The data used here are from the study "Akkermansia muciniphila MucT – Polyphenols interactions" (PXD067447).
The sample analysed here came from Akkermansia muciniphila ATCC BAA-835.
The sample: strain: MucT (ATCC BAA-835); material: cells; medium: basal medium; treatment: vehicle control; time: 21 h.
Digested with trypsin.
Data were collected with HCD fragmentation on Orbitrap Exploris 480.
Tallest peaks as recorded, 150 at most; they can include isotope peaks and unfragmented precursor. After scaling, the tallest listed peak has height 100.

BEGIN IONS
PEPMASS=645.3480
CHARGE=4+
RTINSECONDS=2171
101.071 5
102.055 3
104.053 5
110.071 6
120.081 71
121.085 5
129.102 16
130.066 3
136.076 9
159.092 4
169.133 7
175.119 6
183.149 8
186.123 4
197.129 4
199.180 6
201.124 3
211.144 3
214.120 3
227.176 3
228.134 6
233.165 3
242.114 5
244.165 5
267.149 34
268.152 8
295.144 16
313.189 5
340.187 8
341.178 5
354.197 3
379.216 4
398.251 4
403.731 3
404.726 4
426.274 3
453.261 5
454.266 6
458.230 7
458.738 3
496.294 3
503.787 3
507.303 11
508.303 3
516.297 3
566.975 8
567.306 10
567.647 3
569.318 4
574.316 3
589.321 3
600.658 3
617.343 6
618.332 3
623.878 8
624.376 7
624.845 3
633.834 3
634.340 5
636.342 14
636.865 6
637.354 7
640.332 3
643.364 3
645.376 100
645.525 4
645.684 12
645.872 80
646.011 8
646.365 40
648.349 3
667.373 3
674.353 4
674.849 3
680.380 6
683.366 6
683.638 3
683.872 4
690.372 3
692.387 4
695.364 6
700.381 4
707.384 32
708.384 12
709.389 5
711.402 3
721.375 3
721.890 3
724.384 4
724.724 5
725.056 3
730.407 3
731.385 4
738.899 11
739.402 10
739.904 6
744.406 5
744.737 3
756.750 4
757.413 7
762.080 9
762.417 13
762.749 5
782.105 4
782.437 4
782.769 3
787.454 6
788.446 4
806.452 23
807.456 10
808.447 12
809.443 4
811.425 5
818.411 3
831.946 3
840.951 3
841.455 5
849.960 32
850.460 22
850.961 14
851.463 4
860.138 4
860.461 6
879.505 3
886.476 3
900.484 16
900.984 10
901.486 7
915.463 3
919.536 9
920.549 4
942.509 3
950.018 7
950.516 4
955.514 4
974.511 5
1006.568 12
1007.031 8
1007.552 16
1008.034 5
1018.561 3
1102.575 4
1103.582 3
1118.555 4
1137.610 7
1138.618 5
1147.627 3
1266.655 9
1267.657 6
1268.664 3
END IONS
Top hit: FFLQRPGQQPIEMSLVAEGFKR
ID confidence: near certain
Mods: none | Calculated mass: 2577.3526 Da | Matched intensity: 37% | Taxon: Akkermansia muciniphila | Measured neutral mass: 2577.363 Da
Peak annotations: y1 (175.119), y4 (507.303), y5 (636.342), y6 (707.384), y6(2+) (354.197), y7 (806.452), y7(2+) (403.731), y8 (919.536), y9 (1006.568), y9(2+) (503.787), y10 (1137.610), y11 (1266.655), y11(2+) (633.834), y12(2+) (690.372), y13(2+) (738.899), y19(3+) (724.384), y20(3+) (762.080), b2 (295.144), b5 (692.387), b8 (974.511), b9 (1102.575), b12(2+) (721.375), y5-H2O (618.332), y7-H2O (788.446), b11-NH3(2+) (648.349), a2 (267.149), internal-PI-CO (183.149), internal-SL (201.124), internal-PI (211.144), internal-PIE (340.187), internal-LQR (398.251), imm. Q (101.071), imm. E (102.055), imm. M (104.053), imm. F (120.081), imm. F M+1 (121.085), a2 M+1 (268.152), y4 M+1 (508.303), y6 M+1 (708.384), y6 M+2 (709.389), y19(3+) M+1 (724.724), y19(3+) M+2 (725.056), y13(2+) M+1 (739.402), y13(2+) M+2 (739.904), y20(3+) M+1 (762.417), y20(3+) M+2 (762.749), y7 M+1 (807.456), b9 M+1 (1103.582), y10 M+1 (1138.618), y11 M+1 (1267.657), y11 M+2 (1268.664)